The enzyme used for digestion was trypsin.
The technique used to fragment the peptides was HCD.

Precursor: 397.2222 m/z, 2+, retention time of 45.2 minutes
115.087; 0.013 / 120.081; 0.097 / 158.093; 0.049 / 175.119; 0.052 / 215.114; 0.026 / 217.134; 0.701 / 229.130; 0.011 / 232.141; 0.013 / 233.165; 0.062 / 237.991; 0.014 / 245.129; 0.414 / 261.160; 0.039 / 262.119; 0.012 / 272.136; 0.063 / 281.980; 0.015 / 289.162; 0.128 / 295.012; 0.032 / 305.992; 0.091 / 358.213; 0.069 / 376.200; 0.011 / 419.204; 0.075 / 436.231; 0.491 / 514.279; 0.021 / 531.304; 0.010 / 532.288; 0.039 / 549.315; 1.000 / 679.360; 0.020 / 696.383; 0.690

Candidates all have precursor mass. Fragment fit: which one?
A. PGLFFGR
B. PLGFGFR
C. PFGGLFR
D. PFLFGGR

Choice D (PFLFGGR). Tally of matched b and y ions: 3 for A, 2 for B, 4 for C and 8 for D.

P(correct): 0.99
Fragment annotation:
- Imm-F, 120.081
- y1-17, 158.093
- y1, 175.119
- y2-17, 215.114
- a2, 217.134
- y2, 232.141
- int(FL-28), 233.165
- b2, 245.129
- int(FL), 261.160
- int(FGG), 262.119
- y3-17, 272.136
- y3, 289.162
- b3, 358.213
- y4-17, 419.204
- y4, 436.231
- y5-17, 532.288
- y5, 549.315
- y6-17, 679.360
- y6, 696.383